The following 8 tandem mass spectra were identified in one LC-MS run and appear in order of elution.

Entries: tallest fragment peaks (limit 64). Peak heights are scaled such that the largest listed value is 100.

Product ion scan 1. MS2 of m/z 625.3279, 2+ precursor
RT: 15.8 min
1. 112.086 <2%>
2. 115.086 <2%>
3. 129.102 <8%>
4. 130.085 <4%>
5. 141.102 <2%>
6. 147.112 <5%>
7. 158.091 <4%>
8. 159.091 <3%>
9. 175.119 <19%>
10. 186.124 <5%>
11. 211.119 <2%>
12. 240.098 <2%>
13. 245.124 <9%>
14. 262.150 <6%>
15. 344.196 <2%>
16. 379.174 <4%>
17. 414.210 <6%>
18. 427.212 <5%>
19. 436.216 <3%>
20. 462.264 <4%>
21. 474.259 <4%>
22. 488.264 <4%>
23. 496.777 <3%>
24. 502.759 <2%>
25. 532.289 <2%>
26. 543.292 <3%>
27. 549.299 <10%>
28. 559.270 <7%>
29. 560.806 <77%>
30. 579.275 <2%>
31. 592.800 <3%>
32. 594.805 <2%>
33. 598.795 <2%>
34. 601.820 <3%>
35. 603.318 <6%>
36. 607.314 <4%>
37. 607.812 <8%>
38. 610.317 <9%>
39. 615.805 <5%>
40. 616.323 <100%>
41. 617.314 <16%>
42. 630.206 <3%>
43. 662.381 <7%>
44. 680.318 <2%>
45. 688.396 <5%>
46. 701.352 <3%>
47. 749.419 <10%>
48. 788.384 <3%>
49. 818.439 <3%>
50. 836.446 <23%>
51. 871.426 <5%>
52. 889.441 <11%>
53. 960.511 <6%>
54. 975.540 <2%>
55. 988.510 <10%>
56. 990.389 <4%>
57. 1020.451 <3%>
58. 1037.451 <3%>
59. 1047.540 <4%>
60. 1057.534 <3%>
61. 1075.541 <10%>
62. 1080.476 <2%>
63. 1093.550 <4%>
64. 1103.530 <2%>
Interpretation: EGARSSLSTVSR 0.99
Assigned peaks: 616.323 (precursor-H2O^2), 560.806 (y11^2), 836.446 (y8), 175.119 (y1), 889.441 (b9), 749.419 (y7), 549.299 (y5), 1075.541 (b11), 988.510 (b10), 245.124 (y2-NH3), 662.381 (y6), 262.150 (y2), 414.210 (b4), 960.511 (a10), 871.426 (b9-H2O), 462.264 (y4), 1047.540 (a11), 488.264 (y9-NH3^2), 158.091 (y1-NH3), 1057.534 (b11-H2O), 788.384 (b8), 818.439 (y8-H2O), 436.216 (b9-H2O^2), 496.777 (y9^2), 701.352 (b7), 344.196 (y3-NH3), 975.540 (y9-NH3), 240.098 (b3-H2O), 112.086 (R-NH3 immonium), 532.289 (y10^2)

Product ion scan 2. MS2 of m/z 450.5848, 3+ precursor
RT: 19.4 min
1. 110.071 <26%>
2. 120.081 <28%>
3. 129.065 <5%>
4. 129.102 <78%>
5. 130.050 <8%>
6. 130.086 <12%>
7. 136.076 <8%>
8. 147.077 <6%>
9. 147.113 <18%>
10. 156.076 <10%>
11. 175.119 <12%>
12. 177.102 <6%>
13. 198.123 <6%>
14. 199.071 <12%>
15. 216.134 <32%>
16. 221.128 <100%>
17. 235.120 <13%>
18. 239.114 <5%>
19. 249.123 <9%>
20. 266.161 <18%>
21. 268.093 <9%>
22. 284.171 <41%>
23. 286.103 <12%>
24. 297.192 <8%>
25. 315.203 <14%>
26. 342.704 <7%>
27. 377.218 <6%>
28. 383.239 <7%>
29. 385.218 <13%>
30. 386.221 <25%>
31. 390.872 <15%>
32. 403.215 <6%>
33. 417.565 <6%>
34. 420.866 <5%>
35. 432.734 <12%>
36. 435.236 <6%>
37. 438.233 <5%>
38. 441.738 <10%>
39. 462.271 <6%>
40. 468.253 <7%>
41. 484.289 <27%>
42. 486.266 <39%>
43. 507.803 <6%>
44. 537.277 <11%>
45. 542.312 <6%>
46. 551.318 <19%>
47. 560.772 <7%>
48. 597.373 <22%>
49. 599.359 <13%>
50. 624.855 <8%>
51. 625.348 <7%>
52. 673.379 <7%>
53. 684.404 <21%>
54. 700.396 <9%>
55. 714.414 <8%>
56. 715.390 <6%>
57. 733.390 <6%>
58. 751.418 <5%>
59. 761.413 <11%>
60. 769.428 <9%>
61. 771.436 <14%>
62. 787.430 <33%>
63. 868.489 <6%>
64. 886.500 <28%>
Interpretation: TFSKVSTLTTHK 0.99
Assigned peaks: 221.128 (a2), 129.102 (y1-H2O), 284.171 (y2), 486.266 (y4), 787.430 (y7), 216.134 (int. SK), 886.500 (y8), 120.081 (F immonium), 110.071 (H immonium), 551.318 (y10^2), 266.161 (y2-H2O), 147.113 (y1), 315.203 (int. SKV), 235.120 (y4-NH3^2), 385.218 (y3), 599.359 (y5), 130.086 (y1-NH3), 700.396 (y6), 249.123 (b2), 769.428 (y7-H2O), 624.855 (y11^2), 297.192 (int. SKV-H2O), 468.253 (y4-H2O), 507.803 (y9^2), 198.123 (int. SK-H2O), 868.489 (y8-H2O), 462.271 (int. FSKV), 733.390 (b7-H2O), 542.312 (y10-H2O^2), 435.236 (y8-NH3^2), 239.114 (int. TH)

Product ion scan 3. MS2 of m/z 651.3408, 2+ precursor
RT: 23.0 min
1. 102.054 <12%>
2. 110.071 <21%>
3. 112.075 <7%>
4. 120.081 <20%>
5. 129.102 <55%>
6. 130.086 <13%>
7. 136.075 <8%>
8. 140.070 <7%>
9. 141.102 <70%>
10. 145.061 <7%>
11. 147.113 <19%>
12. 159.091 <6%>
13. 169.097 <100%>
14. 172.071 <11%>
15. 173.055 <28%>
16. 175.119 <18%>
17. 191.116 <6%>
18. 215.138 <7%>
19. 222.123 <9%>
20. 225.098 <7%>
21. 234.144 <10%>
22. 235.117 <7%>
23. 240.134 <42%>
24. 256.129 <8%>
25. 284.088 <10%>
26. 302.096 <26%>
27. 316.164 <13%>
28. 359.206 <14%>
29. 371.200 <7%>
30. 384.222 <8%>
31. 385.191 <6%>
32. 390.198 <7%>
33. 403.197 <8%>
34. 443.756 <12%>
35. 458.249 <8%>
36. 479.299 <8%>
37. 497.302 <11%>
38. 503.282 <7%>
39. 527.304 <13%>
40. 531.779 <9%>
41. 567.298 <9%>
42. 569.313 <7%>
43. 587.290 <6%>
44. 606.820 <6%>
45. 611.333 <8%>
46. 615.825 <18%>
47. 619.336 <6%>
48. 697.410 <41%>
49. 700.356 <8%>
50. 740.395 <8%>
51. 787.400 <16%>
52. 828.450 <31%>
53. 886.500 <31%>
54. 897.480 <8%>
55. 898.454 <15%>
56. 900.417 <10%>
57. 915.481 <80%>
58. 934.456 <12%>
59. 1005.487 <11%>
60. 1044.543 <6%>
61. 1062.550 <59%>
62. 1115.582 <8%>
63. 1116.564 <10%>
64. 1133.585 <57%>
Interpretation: APAFSMGIRHSK 0.99
Assigned peaks: 169.097 (b2), 915.481 (y8), 141.102 (a2), 1062.550 (y9), 1133.585 (y10), 129.102 (y1-H2O), 240.134 (b3), 697.410 (y6), 828.450 (y7), 110.071 (H immonium), 120.081 (F immonium), 147.113 (y1), 615.825 (y11^2), 898.454 (y8-NH3), 316.164 (int. PAF), 130.086 (y1-NH3), 527.304 (y4), 234.144 (y2), 1116.564 (y10-NH3), 222.123 (b3-H2O), 567.298 (y10^2), 531.779 (y9^2), 1115.582 (y10-H2O), 897.480 (y8-H2O), 458.249 (y8^2), 403.197 (int. PAFS), 371.200 (y3), 225.098 (int. HS), 606.820 (y11-H2O^2), 1044.543 (y9-H2O)

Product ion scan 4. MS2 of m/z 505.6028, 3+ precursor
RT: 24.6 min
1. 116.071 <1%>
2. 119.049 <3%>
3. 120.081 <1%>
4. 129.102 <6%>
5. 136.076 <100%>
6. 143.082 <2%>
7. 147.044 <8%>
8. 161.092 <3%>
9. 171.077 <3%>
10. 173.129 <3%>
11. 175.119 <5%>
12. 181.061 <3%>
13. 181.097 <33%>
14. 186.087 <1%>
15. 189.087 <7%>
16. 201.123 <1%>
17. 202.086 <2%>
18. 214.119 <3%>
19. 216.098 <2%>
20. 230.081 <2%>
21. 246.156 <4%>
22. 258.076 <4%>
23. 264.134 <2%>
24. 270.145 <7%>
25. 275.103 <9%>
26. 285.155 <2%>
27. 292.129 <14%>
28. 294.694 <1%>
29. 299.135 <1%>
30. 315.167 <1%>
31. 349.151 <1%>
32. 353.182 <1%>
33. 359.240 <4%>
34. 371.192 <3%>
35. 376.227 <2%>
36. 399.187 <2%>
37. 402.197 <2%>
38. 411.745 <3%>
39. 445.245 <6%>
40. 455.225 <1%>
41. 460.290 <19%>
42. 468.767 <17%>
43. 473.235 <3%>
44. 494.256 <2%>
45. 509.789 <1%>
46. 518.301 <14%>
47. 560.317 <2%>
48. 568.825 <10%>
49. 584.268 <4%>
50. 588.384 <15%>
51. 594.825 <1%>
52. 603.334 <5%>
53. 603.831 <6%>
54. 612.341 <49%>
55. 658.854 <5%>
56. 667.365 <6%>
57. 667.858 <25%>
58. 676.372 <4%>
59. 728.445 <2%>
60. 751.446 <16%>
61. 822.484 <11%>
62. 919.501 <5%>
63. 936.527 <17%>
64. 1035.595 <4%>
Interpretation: YQSTVNAYKTIAR 0.99
Assigned peaks: 136.076 (Y immonium), 612.341 (y11^2), 667.858 (y12-NH3^2), 460.290 (y4), 936.527 (y8), 468.767 (y8^2), 751.446 (y6), 588.384 (y5), 292.129 (b2), 518.301 (y9^2), 822.484 (y7), 568.825 (y10^2), 275.103 (b2-NH3), 189.087 (int. ST), 667.365 (y12-H2O^2), 603.831 (y11-NH3^2), 175.119 (y1), 603.334 (y11-H2O^2), 919.501 (y8-NH3), 359.240 (y3), 246.156 (y2), 676.372 (y12^2), 1035.595 (y9), 411.745 (y7^2), 173.129 (int. TV-CO), 161.092 (int. ST-CO), 171.077 (int. ST-H2O), 214.119 (int. VN), 264.134 (a2), 402.197 (int. STVN), 376.227 (y6^2), 560.317 (y10-NH3^2), 216.098 (int. QS), 285.155 (int. VNA), 201.123 (int. TV), 315.167 (int. TVN), 509.789 (y9-NH3^2), 294.694 (y5^2), 349.151 (int. NAY), 186.087 (int. NA)

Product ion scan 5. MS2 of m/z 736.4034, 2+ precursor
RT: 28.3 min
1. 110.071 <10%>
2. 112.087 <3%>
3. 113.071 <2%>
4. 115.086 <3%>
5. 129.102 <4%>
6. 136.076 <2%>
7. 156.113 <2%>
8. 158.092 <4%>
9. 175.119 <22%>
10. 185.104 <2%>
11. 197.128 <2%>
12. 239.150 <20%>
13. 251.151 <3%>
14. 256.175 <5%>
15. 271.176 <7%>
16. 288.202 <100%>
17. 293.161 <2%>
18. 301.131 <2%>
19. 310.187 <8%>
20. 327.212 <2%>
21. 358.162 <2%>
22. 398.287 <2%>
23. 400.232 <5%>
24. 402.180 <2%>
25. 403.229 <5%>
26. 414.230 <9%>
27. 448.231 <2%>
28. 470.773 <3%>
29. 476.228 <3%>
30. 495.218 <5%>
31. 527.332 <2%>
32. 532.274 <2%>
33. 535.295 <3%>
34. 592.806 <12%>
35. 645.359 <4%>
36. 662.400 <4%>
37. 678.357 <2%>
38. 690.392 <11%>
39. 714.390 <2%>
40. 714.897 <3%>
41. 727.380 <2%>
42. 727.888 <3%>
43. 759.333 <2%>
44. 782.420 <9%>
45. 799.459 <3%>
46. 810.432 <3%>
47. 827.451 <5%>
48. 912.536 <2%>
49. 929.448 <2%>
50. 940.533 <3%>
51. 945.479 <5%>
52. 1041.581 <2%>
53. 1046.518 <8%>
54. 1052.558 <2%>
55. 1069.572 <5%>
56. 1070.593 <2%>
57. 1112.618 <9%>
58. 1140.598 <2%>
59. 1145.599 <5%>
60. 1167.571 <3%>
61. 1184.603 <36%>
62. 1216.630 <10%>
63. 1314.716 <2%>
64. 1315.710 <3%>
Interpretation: VRAVTYHLEDLR 0.99
Assigned peaks: 288.202 (y2), 1184.603 (b10), 175.119 (y1), 239.150 (b2-NH3), 592.806 (b10^2), 690.392 (b6), 110.071 (H immonium), 1216.630 (y10), 782.420 (y6), 414.230 (b7^2), 310.187 (b3-NH3), 1046.518 (y8), 271.176 (y2-NH3), 827.451 (b7), 945.479 (y7), 1069.572 (b9), 403.229 (y3), 256.175 (b2), 495.218 (int. HLED), 1145.599 (y9), 645.359 (y5), 158.092 (y1-NH3), 662.400 (a6), 727.888 (precursor-NH3^2), 1167.571 (b10-NH3), 251.151 (int. HL), 810.432 (b7-NH3), 470.773 (b8^2), 535.295 (b9^2), 112.087 (R-NH3 immonium), 940.533 (b8), 799.459 (a7), 532.274 (y4), 912.536 (a8), 358.162 (int. LED), 327.212 (b3), 1041.581 (a9), 1052.558 (b9-NH3), 527.332 (b5), 402.180 (int. TYH), 301.131 (int. YH), 136.076 (Y immonium), 678.357 (y11-NH3^2)

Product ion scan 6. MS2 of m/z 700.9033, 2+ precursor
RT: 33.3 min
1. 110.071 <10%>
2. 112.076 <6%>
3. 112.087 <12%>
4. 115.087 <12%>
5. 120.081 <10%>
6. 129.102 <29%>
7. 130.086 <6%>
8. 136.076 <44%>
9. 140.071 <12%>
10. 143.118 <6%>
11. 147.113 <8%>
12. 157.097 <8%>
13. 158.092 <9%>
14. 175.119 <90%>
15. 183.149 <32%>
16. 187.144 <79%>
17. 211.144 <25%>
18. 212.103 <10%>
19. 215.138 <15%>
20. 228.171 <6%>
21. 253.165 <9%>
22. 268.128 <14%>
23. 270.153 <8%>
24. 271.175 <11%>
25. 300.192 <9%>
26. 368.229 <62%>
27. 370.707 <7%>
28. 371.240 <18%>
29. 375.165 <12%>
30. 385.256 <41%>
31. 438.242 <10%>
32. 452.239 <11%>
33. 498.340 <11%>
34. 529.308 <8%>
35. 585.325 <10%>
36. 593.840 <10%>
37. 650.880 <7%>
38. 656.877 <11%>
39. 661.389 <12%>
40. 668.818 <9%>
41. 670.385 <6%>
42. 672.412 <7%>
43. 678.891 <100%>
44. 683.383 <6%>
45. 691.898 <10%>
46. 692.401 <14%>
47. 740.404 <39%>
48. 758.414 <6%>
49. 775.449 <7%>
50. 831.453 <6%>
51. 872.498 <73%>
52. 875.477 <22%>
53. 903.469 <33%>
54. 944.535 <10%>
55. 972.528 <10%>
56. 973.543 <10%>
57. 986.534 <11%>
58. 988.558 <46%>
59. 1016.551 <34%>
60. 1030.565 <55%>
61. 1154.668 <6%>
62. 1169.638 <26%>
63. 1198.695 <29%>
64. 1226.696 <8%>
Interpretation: TLRGTPNYLPIR 0.99
Assigned peaks: 175.119 (y1), 187.144 (a2), 872.498 (y7), 368.229 (y3-NH3), 1030.565 (y9), 988.558 (a9), 136.076 (Y immonium), 385.256 (y3), 740.404 (b7), 1016.551 (b9), 903.469 (b8), 183.149 (int. LP-CO), 1198.695 (a11), 1169.638 (y10-NH3), 211.144 (int. LP), 875.477 (a8), 371.240 (b3), 215.138 (b2), 692.401 (precursor-NH3^2), 375.165 (int. PNY), 112.087 (R-NH3 immonium), 452.239 (b8^2), 271.175 (y2-NH3), 498.340 (y4), 973.543 (y8), 585.325 (y10-NH3^2), 691.898 (precursor-H2O^2), 593.840 (y10^2), 212.103 (int. PN), 158.092 (y1-NH3), 529.308 (b5), 1226.696 (b11), 775.449 (y6), 370.707 (b7^2), 758.414 (y6-NH3)

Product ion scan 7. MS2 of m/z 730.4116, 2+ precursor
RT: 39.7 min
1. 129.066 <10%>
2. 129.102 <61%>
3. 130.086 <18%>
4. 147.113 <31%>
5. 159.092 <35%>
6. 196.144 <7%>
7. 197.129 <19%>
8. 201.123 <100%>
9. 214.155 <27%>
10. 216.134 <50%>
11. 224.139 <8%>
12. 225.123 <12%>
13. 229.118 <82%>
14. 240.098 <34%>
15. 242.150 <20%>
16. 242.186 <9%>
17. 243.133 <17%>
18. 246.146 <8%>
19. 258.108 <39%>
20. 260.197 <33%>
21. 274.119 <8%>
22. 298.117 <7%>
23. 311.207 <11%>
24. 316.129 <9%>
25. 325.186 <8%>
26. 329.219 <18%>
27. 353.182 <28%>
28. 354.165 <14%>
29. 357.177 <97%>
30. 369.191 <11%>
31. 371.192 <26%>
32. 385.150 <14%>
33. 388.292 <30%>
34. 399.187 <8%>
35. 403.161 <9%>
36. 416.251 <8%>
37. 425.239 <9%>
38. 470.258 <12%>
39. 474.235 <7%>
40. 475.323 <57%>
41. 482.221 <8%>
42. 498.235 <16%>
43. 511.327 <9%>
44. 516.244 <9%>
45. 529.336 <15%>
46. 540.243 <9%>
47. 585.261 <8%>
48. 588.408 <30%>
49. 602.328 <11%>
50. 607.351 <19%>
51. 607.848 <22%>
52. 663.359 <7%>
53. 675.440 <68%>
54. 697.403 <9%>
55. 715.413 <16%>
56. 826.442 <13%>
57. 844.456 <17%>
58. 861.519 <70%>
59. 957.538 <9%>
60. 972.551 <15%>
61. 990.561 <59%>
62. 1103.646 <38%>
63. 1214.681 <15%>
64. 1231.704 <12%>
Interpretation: VEQLEWSLSKLK 0.99
Assigned peaks: 201.123 (a2), 357.177 (b3), 229.118 (b2), 861.519 (y7), 675.440 (y6), 129.102 (y1-H2O), 990.561 (y8), 475.323 (y4), 216.134 (int. SK), 258.108 (int. EQ), 1103.646 (y9), 159.092 (W immonium), 240.098 (int. EQ-H2O), 260.197 (y2), 147.113 (y1), 388.292 (y3), 588.408 (y5), 353.182 (int. EQL-H2O), 214.155 (int. QL-CO), 371.192 (int. EQL), 607.848 (y10-NH3^2), 242.150 (int. QL), 607.351 (y10-H2O^2), 329.219 (y6-H2O^2), 130.086 (y1-NH3), 243.133 (int. LE), 972.551 (y8-H2O), 1214.681 (y10-NH3), 385.150 (int. EWS-H2O), 1231.704 (y10), 225.123 (int. LE-H2O), 470.258 (b4), 242.186 (y2-H2O), 316.129 (int. EW), 403.161 (int. EWS), 516.244 (int. LEWS), 416.251 (int. SLSK), 274.119 (int. WS), 474.235 (int. WSLS), 298.117 (int. EW-H2O)

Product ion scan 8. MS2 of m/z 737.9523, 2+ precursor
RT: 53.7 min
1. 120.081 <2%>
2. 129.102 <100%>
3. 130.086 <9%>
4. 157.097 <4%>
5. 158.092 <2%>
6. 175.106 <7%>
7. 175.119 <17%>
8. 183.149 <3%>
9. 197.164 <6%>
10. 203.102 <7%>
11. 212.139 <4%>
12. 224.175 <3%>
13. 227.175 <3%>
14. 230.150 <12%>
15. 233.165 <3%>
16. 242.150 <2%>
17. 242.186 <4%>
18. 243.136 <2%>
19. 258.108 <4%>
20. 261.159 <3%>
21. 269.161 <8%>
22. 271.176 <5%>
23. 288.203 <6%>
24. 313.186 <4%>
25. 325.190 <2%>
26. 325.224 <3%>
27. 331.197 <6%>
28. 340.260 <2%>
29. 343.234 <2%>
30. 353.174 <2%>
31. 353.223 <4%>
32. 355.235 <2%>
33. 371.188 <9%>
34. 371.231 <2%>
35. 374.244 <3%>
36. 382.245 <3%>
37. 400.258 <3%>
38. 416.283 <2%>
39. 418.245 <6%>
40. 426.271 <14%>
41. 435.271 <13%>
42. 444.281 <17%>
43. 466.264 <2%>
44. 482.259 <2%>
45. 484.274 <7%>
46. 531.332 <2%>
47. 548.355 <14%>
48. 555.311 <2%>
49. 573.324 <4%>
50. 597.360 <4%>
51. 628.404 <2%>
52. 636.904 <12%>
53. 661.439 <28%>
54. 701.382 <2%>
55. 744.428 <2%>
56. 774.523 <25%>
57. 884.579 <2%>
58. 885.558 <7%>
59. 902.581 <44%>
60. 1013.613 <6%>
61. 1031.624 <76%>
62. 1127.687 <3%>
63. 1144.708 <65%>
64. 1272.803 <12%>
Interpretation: TTKLEQILLFIR 0.99
Assigned peaks: 1031.624 (y8), 1144.708 (y9), 902.581 (y7), 661.439 (y5), 774.523 (y6), 444.281 (b4), 175.119 (y1), 548.355 (y4), 426.271 (b4-H2O), 435.271 (y3), 636.904 (y10^2), 1272.803 (y10), 230.150 (int. TK), 885.558 (y7-NH3), 484.274 (int. LEQI), 203.102 (b2), 175.106 (a2), 288.203 (y2), 1013.613 (y8-H2O), 418.245 (y3-NH3), 331.197 (b3), 271.176 (y2-NH3), 212.139 (int. TK-H2O), 313.186 (b3-H2O), 573.324 (b5), 242.186 (int. KL), 258.108 (int. EQ), 233.165 (int. LF-CO), 261.159 (int. LF), 1127.687 (y9-NH3), 374.244 (int. LLF), 325.224 (int. TKL-H2O), 227.175 (int. IL), 531.332 (y4-NH3), 416.283 (a4), 701.382 (b6), 120.081 (F immonium), 343.234 (int. TKL), 355.235 (int. QIL), 158.092 (y1-NH3), 555.311 (b5-H2O), 371.231 (int. KLE), 340.260 (int. ILL), 242.150 (int. QI)

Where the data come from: Recorded for this sample: run type: standard. The experiment used HCD for fragmentation. No biological sample was used; the peptides were synthesised.